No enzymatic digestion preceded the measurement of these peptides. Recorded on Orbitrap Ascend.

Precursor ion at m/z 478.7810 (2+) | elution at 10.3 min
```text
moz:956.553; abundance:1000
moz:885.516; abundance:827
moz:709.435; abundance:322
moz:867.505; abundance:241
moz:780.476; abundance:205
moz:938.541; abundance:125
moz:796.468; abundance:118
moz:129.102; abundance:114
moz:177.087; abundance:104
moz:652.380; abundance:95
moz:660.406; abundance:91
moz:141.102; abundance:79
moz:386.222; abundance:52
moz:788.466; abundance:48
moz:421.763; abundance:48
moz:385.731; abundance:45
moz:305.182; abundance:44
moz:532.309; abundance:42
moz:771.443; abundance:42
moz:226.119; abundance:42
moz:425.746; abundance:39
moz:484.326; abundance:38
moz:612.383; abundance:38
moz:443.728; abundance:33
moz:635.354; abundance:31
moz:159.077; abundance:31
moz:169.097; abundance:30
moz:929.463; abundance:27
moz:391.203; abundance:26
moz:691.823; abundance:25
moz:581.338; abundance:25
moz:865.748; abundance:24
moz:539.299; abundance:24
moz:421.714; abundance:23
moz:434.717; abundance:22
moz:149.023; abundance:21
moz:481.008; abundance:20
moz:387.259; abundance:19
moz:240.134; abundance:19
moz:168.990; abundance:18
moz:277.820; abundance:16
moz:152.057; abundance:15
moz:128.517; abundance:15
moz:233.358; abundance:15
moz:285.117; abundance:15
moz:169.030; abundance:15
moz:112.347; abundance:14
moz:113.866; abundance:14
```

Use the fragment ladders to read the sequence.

For the precursor at m/z 478.7810 in charge state 2+, the neutral mass is 955.547 Da.

We read the y series from the C-terminus, starting from water plus a proton (19.018):
y2 177.087: +158.069 = a gap, perhaps A + S, or G + T
y3 305.182: +128.095 = K
y5 532.309: +227.127 = a gap, perhaps A + R, or L/I + N, or Q + V
y6 660.406: +128.097 = K
y7 788.466: +128.060 = Q
y8 885.516: +97.050 = P
Interval from the last y ion to the full peptide (MH+): 71.04 = A

b series | from N-terminus | start H+ (1.007):
b2 169.097: +168.090 = a gap, perhaps A + P
b? 539.299: +370.202 = an unassigned stretch
b? 652.380: +113.081 = L/I
b? 780.476: +128.096 = K
b? 867.505: +87.029 = S
MH+ - H2O - last b ion: 71.04 = A

From b 539.299, y 532.309 and the neutral mass: 114.05 = N

Match: APQKNLKSA, calculated mass 955.545 Da. Note that the steps do not separate L from I.

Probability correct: 0.99
Peak identities:
y2: 177.087
y3: 305.182
y5: 532.309
y6: 660.406
y7: 788.466
y8: 885.516
b2: 169.097
b5: 539.299
b6: 652.380
b7: 780.476
b8: 867.505
y2-H2O: 159.077
y7-NH3: 771.443
y7-H2O++: 385.731
y7-NH3++: 386.222
b6-NH3: 635.354
b8-NH3++: 425.746
a2: 141.102
prec: 956.553
internal-PQ: 226.119
internal-KNLK: 484.326
internal-PQKNL: 581.338
internal-PQKNLK: 709.435